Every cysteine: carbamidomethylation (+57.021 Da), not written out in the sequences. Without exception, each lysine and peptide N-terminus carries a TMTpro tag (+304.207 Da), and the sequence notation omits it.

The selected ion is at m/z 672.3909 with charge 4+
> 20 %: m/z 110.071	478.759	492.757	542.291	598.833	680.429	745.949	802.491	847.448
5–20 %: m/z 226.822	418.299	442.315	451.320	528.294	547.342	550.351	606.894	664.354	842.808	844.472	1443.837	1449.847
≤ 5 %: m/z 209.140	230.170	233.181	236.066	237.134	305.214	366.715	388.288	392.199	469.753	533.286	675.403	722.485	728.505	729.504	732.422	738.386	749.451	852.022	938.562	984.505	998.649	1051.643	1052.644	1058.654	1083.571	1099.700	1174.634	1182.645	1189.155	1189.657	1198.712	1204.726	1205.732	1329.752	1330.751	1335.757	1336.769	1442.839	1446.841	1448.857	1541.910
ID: IEQGDHVIMFLTDKK [confident, 99%]
Error: -0.0 ppm
Bonds covered: 14 of 14
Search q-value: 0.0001
Neutral mass: 2685.534 Da
Matched peaks:
b6^2	492.757
b5	847.448
b7^2	542.291
immonium H	110.071
y8^2	802.491
b8^2	598.833
y7^2	745.949
y6^2	680.429
y4^2	550.351
y5^2	606.894
y1	451.320
y2^2	442.315
b2	547.342
b1	418.299
b9^2	664.354
y9^2	852.022
b3	675.403
tag ion	305.214
b6	984.505
b4	732.422
internal IMF	392.199
b7-H2O^2	533.286
y4	1099.700
y3	998.649
b7	1083.571
internal HV	237.134
internal HV-CO	209.140

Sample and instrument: The digesting enzyme was trypsin. Recorded on Orbitrap Fusion Lumos.